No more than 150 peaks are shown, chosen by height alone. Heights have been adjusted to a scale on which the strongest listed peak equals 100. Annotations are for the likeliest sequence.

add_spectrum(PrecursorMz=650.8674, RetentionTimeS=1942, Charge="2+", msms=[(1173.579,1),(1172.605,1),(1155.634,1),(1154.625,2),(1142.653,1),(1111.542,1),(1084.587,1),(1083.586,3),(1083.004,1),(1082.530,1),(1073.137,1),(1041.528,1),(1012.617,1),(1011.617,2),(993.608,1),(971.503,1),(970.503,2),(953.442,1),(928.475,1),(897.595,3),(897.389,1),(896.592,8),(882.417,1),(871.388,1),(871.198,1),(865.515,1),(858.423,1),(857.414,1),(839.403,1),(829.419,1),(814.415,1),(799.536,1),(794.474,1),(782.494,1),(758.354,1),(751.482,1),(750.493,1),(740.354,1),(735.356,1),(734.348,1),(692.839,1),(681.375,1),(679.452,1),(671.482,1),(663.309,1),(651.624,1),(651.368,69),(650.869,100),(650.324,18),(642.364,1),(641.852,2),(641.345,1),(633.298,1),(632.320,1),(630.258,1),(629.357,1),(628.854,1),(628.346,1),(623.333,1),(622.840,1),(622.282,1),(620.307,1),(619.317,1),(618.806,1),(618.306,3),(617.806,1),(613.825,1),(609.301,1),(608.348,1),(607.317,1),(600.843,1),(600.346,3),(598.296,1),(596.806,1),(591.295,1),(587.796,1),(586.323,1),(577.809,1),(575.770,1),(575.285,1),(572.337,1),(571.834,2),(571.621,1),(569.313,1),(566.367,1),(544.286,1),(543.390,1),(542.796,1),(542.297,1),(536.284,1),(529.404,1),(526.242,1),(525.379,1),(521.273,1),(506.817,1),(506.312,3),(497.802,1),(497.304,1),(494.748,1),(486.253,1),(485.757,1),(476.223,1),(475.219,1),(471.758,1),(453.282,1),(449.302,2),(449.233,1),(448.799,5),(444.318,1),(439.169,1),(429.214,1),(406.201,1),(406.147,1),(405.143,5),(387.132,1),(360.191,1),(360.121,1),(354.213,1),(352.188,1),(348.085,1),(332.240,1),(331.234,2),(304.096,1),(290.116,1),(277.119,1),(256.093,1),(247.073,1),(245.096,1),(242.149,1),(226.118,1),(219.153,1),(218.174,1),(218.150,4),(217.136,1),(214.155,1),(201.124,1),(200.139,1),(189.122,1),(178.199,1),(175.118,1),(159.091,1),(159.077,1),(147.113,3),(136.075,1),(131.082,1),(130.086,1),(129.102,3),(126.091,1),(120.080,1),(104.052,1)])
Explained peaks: 104.052 imm(M), 129.102 y1-18, 130.086 y1-17, 131.082 a2, 147.113 y1, 159.077 b2, 200.139 y2-18, 201.124 y2-17, 218.150 y2, 219.153 y2 M+1, 226.118 internal PQ, 247.073 internal MD, 290.116 b3, 304.096 internal GMD, 331.234 y3, 332.240 y3 M+1, 354.213 internal PQK, 387.132 b4-18, 405.143 b4, 406.147 b4 M+1, 429.214 b8^2, 444.318 y4, 448.799 y8^2, 449.302 y8^2 M+1, 453.282 internal PQKV, 485.757 b9^2, 497.304 y9-18^2, 497.802 y9-18^2 M+1, 506.312 y9^2, 506.817 y9^2 M+1, 542.297 b10^2, 542.796 b10^2 M+1, 543.390 y5, 566.367 internal PQKVL, 571.834 y10^2, 572.337 y10^2 M+1, 577.809 b11^2, 600.346 y11^2, 600.843 y11^2 M+1, 630.258 b6, 650.869 precursor^2, 651.368 precursor^2 M+1, 671.482 y6, 679.452 internal PQKVLL, 758.354 b7, 799.536 y7, 829.419 a8, 839.403 b8-18, 857.414 b8, 858.423 b8 M+1, 896.592 y8, 897.595 y8 M+1, 970.503 b9, 971.503 b9 M+1, 993.608 y9-18, 1011.617 y9, 1012.617 y9 M+1, 1083.586 b10, 1084.587 b10 M+1, 1142.653 y10, 1154.625 b11, 1155.634 b11 M+1
Potential peptides:
1. TGMDPQKVLLAK (almost certain)
PTMs: none; Elemental formula: C57H101N15O17S; Monoisotopic mass: 1299.7221 Da; Precursor error: -1.4 ppm; Bond coverage: 11 of 11; Precursor neutral mass: 1299.720 Da; Residues the ladder does not order: none

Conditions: Sample details: run type: standard. The spectra were recorded with HCD fragmentation. No biological sample was used; the peptides were synthesised.